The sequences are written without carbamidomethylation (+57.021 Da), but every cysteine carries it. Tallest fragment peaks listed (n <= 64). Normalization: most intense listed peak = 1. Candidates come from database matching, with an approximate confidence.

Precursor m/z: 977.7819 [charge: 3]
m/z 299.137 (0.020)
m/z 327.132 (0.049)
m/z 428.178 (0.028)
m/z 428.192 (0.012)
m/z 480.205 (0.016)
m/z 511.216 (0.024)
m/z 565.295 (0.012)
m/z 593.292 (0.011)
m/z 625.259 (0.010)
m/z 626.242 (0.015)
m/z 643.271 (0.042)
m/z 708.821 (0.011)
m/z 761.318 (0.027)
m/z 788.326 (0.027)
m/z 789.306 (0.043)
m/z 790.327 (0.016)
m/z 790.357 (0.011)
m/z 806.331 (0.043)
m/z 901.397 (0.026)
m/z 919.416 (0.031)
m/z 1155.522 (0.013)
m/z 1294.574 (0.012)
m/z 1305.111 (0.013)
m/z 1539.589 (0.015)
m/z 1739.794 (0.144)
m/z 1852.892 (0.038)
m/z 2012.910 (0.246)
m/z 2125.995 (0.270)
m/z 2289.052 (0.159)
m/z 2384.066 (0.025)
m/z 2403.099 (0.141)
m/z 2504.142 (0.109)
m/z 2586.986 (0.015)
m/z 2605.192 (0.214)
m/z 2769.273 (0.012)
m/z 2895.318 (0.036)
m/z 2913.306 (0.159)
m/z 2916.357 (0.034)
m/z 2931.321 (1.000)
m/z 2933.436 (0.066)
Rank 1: YYTTNYICIPAETSVTCHGGYGYLK 90%
PTMs: only the fixed ones | Chemical formula: C132H191N31O41S2 | Monoisotopic mass: 2930.3255 Da | Bonds covered: 9 of 24 | Measured neutral mass: 2930.324 Da
Annotation:
| m/z | ion |
|---|---|
| 1155.522 | y10 |
| 1739.794 | y16 |
| 1852.892 | y17 |
| 2012.910 | y18 |
| 2125.995 | y19 |
| 2289.052 | y20 |
| 2403.099 | y21 |
| 2504.142 | y22 |
| 2605.192 | y23 |
| 327.132 | b2 |
| 428.178 | b3 |
| 643.271 | b5 |
| 806.331 | b6 |
| 919.416 | b7 |
| 1294.574 | y23-NH3^2+ |
| 511.216 | b4-H2O |
| 625.259 | b5-H2O |
| 626.242 | b5-NH3 |
| 788.326 | b6-H2O |
| 789.306 | b6-NH3 |
| 901.397 | b7-H2O |
| 299.137 | a2 |
| 2931.321 | precursor |
| 480.205 | int(YTTN) |

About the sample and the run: Proteins were digested with trypsin. Instrument: timsTOF Pro.